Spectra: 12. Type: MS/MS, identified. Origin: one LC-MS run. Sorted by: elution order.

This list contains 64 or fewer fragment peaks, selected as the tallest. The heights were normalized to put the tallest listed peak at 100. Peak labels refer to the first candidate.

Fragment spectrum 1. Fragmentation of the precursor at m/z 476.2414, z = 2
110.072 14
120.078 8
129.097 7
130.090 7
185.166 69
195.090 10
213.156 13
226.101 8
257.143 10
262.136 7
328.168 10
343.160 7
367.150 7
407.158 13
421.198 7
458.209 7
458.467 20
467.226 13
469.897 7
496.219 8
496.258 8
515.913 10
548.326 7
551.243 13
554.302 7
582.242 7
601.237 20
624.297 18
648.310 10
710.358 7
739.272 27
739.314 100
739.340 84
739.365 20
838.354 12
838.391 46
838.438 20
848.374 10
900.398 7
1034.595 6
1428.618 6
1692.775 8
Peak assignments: 262.136 -> y2; 624.297 -> y5; 739.314 -> y6; 838.391 -> y7; 213.156 -> b2; 185.166 -> a2; 467.226 -> prec-H2O^2
Best match: IVDQYADK (prob. 0.95)
Cleavages seen: 4 of 7

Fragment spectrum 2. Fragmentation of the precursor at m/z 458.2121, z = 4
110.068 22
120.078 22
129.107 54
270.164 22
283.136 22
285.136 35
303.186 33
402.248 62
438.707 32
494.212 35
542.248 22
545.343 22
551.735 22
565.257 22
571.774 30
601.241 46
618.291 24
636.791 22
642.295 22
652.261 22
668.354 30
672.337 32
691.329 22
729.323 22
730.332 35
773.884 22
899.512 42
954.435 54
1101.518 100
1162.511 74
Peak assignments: 402.248 -> y3; 668.354 -> y5; 954.435 -> y8; 1101.518 -> y9; 285.136 -> b2; 601.241 -> b6; 729.323 -> b7; 438.707 -> b8^2; 1162.511 -> b11; 542.248 -> y9-H2O^2; 110.068 -> immonium H; 120.078 -> immonium F
Best match: HFSGGDKFGNDEHVQR (prob. 0.90)
Cleavages seen: 6 of 15

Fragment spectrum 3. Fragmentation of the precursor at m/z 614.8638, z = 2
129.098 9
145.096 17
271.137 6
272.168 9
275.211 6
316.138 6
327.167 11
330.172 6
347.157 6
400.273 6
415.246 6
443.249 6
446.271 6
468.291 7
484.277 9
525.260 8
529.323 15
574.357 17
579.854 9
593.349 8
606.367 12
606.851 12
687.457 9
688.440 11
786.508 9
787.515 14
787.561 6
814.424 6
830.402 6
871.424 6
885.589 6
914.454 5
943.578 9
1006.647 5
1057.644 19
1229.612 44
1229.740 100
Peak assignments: 275.211 -> y2; 574.357 -> y5; 786.508 -> y7; 885.589 -> y8; 525.260 -> b6-NH3; 145.096 -> a2
Best match: ATNGVVLAVEKK (prob. 0.90)
Cleavages seen: 4 of 11

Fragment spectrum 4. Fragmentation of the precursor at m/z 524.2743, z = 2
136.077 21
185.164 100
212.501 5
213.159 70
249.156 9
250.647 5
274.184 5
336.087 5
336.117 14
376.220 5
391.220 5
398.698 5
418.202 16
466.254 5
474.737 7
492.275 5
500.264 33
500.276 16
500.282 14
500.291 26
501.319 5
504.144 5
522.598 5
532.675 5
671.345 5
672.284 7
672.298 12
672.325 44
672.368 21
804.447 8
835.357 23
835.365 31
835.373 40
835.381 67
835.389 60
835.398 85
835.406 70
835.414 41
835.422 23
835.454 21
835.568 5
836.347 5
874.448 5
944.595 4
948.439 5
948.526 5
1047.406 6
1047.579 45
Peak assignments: 274.184 -> y2; 500.282 -> y4; 250.647 -> y4^2; 672.325 -> y6; 835.398 -> y7; 418.202 -> y7^2; 474.737 -> y8^2; 213.159 -> b2; 376.220 -> b3; 185.164 -> a2; 336.117 -> internal-YGD; 136.077 -> immonium Y
Best match: VIYGDPEVR (prob. 0.95)
Cleavages seen: 5 of 8

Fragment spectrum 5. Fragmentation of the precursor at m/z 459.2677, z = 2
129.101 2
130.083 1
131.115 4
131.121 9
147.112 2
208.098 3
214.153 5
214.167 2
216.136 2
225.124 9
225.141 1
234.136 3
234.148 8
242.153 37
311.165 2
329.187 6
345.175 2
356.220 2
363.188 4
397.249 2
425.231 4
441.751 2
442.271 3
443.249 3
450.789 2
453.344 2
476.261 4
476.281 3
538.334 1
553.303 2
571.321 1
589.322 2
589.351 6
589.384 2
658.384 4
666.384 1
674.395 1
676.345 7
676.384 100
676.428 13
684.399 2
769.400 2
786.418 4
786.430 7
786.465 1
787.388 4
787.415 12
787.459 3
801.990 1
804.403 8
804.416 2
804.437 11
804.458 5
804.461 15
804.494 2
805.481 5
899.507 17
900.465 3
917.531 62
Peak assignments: 147.112 -> y1; 234.148 -> y2; 363.188 -> y3; 589.351 -> y5; 676.384 -> y6; 804.437 -> y7; 242.153 -> b2; 329.187 -> b3; 442.271 -> b4; 684.399 -> b6; 216.136 -> y2-H2O; 345.175 -> y3-H2O; 658.384 -> y6-H2O; 786.430 -> y7-H2O; 787.415 -> y7-NH3; 225.124 -> b2-NH3; 311.165 -> b3-H2O; 425.231 -> b4-NH3; 538.334 -> b5-NH3; 666.384 -> b6-H2O; 214.153 -> a2; 917.531 -> prec; 356.220 -> internal-LLE; 443.249 -> internal-SLLE
Best match: IQSLLESK (prob. 0.99)
Cleavages seen: 7 of 7

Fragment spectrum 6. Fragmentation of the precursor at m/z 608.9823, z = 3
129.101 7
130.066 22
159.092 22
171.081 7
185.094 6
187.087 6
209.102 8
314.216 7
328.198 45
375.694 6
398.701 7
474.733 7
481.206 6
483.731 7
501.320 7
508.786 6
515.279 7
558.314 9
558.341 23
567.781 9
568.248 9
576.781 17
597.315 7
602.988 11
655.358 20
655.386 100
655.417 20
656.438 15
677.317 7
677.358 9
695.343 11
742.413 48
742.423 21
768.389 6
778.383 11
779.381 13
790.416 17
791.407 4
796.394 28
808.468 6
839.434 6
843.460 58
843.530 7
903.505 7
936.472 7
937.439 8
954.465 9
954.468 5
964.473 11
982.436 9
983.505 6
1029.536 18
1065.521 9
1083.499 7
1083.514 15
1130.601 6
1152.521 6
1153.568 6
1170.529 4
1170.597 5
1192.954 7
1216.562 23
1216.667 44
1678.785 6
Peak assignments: 501.320 -> y5; 558.341 -> y6; 655.386 -> y7; 328.198 -> y7^2; 742.423 -> y8; 843.460 -> y9; 1029.536 -> y10; 515.279 -> y10^2; 1130.601 -> y11; 209.102 -> b2; 695.343 -> b7; 796.394 -> b8; 398.701 -> b8^2; 1083.514 -> b10; 778.383 -> b8-H2O; 779.381 -> b8-NH3; 964.473 -> b9-H2O; 1065.521 -> b10-H2O; 1152.521 -> b11-H2O; 576.781 -> b11-H2O^2; 602.988 -> prec-H2O^3; 185.094 -> internal-SP; 159.092 -> immonium W
Best match: AHQGSTLTWTSPGGAVVR (prob. 0.90)
Cleavages seen: 8 of 17

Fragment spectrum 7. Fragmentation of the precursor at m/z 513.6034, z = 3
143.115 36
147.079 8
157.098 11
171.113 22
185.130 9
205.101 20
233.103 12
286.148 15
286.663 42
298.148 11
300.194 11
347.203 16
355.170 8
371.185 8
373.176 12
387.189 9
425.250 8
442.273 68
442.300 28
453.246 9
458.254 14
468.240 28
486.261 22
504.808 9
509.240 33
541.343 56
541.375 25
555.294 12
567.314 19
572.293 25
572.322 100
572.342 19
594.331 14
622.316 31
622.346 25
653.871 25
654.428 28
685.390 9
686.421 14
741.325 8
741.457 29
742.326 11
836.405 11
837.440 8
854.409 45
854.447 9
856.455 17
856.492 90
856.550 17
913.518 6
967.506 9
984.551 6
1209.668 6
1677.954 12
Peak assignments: 347.203 -> y3; 572.322 -> y5; 286.663 -> y5^2; 685.390 -> y6; 913.518 -> y8; 984.551 -> y9; 1209.668 -> y11; 653.871 -> y12^2; 741.325 -> b7; 854.409 -> b8; 967.506 -> b9; 555.294 -> y5-NH3; 836.405 -> b8-H2O; 205.101 -> a2; 509.240 -> internal-PPQAD
Best match: TMPPQADLLPQTAR (prob. 0.99)
Cleavages seen: 8 of 13

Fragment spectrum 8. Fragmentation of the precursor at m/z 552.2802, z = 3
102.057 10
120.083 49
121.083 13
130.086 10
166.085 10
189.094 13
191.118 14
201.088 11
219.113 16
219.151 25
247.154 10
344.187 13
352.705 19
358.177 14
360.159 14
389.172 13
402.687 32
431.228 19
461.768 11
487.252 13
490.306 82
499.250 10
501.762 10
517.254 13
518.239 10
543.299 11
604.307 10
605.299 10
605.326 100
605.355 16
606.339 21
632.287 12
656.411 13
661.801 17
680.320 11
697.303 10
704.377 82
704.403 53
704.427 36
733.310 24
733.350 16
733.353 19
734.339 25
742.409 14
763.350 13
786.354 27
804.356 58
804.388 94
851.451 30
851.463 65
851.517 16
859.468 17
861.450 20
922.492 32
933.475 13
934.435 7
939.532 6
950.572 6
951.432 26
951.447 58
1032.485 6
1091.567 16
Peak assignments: 490.306 -> y4; 605.326 -> y5; 704.403 -> y6; 352.705 -> y6^2; 851.463 -> y7; 922.492 -> y8; 517.254 -> b5; 604.307 -> b6; 733.350 -> b7; 804.388 -> b8; 402.687 -> b8^2; 951.447 -> b9; 130.086 -> y1-NH3; 344.187 -> y6-NH3^2; 499.250 -> b5-H2O; 786.354 -> b8-H2O; 934.435 -> b9-NH3; 1032.485 -> b10-H2O; 191.118 -> internal-AF-CO; 201.088 -> internal-AE; 219.113 -> internal-AF; 360.159 -> internal-DPF; 102.057 -> immonium E; 120.083 -> immonium F
Best match: TSKAESEAFVDPFVK (prob. 0.90)
Cleavages seen: 7 of 14

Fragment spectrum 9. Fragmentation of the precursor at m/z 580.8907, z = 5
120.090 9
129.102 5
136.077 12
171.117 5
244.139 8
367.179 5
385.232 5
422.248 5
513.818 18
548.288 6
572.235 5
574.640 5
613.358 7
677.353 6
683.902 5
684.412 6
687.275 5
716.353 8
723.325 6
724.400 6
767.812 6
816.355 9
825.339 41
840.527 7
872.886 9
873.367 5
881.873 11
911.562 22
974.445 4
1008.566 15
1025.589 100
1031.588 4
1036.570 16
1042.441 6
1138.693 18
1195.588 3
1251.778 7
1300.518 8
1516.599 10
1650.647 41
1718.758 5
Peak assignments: 840.527 -> y8; 911.562 -> y9; 1025.589 -> y10; 1138.693 -> y11; 1251.778 -> y12; 683.902 -> y13^2; 1042.441 -> b9; 767.812 -> b13^2; 825.339 -> b14^2; 881.873 -> b15^2; 1008.566 -> y10-NH3; 872.886 -> b15-H2O^2; 873.367 -> b15-NH3^2; 136.077 -> immonium Y
Best match: EDFDAHKAQEEYADLINAARPVGGKR (prob. 0.90)
Cleavages seen: 7 of 25

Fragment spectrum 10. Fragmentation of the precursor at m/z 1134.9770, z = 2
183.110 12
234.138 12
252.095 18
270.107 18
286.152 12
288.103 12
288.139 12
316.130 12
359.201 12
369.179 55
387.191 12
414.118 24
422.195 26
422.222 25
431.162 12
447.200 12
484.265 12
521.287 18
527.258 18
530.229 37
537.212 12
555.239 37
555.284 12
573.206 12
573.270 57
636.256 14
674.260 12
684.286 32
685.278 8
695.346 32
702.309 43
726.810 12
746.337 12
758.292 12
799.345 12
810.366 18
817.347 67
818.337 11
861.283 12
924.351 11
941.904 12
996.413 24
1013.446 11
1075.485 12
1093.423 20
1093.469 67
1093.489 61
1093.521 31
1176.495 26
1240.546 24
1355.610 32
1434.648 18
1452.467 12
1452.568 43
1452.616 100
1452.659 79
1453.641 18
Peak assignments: 521.287 -> y5; 695.346 -> y7; 810.366 -> y8; 996.413 -> y10; 1093.489 -> y11; 1240.546 -> y12; 1355.610 -> y13; 1452.616 -> y14; 726.810 -> y14^2; 941.904 -> y17^2; 387.191 -> b4; 573.270 -> b5; 702.309 -> b6; 817.347 -> b7; 1176.495 -> b10; 1075.485 -> y11-H2O; 1434.648 -> y14-H2O; 270.107 -> b3-H2O; 369.179 -> b4-H2O; 684.286 -> b6-H2O; 799.345 -> b7-H2O; 288.139 -> internal-VGM; 316.130 -> internal-WE; 530.229 -> internal-VWED
Best match: EGTVWEDPDFPADDSSVGMSK (prob. 0.90)
Cleavages seen: 11 of 20

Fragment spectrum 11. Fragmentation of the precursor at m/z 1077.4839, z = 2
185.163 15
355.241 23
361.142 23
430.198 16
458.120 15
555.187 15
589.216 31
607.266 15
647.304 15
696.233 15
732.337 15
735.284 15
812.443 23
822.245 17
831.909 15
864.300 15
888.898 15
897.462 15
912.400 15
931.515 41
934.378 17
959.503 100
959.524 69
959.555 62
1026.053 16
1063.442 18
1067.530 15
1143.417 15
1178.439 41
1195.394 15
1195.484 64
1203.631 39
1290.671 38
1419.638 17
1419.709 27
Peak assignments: 361.142 -> y3; 735.284 -> y6; 864.300 -> y7; 1195.484 -> y10; 355.241 -> b3; 812.443 -> b8; 959.503 -> b9; 1203.631 -> b11; 1290.671 -> b12; 1419.709 -> b13; 831.909 -> b15^2; 1178.439 -> y10-NH3; 888.898 -> b16-NH3^2; 931.515 -> a9
Best match: VVRPASMAFPFSEENMNNN (prob. 0.90)
Cleavages seen: 8 of 18

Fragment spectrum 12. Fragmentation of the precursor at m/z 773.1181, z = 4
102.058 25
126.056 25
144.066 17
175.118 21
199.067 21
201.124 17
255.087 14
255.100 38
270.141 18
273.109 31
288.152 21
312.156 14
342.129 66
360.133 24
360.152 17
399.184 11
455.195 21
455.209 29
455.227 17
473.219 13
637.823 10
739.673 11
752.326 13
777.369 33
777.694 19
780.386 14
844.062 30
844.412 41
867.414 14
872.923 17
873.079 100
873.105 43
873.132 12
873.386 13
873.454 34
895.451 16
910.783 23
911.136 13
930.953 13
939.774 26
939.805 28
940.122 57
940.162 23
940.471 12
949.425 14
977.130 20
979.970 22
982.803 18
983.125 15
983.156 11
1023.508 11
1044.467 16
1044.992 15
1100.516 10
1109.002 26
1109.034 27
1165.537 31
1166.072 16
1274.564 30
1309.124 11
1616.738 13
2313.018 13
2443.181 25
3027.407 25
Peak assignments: 175.118 -> y1; 780.386 -> y6; 1274.564 -> y10; 752.326 -> y12^2; 1616.738 -> y13; 872.923 -> y14^2; 979.970 -> y16^2; 1109.002 -> y18^2; 739.673 -> y18^3; 1165.537 -> y19^2; 777.369 -> y19^3; 2443.181 -> y20; 844.062 -> y21^3; 1309.124 -> y22^2; 873.079 -> y22^3; 910.783 -> y23^3; 939.805 -> y24^3; 982.803 -> y25^3; 144.066 -> b1; 273.109 -> b2; 360.133 -> b3; 473.219 -> b4; 873.454 -> b8; 1100.516 -> y18-NH3^2; 255.100 -> b2-H2O; 342.129 -> b3-H2O; 455.209 -> b4-H2O; 201.124 -> internal-SI; 288.152 -> internal-SIS
Best match: [+42.0106]-TESISSIIEEVDKLNDNHQDKQAYDR (prob. 0.99)
Cleavages seen: 15 of 25

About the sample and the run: The analysed material came from Opisthorchis viverrini. Vesicles from adult fluke culture medium purified by ultracentrifugation and an iodixanol gradient; trypsin shaving, sonication cargo release, Triton/SDS membrane solubilisation; in-gel digestion (5 slices); Eksigent nanoLC C18, TripleTOF 6600, positive mode, information-dependent acquisition. Experimental condition: material: 120k extracellular vesicles from adult worm excretory/secretory products; medium: RPMI 1640 with 1% glucose; extract: surface peptides (trypsin shaving). Digestion was done with trypsin. Note that the instrument was TripleTOF 6600.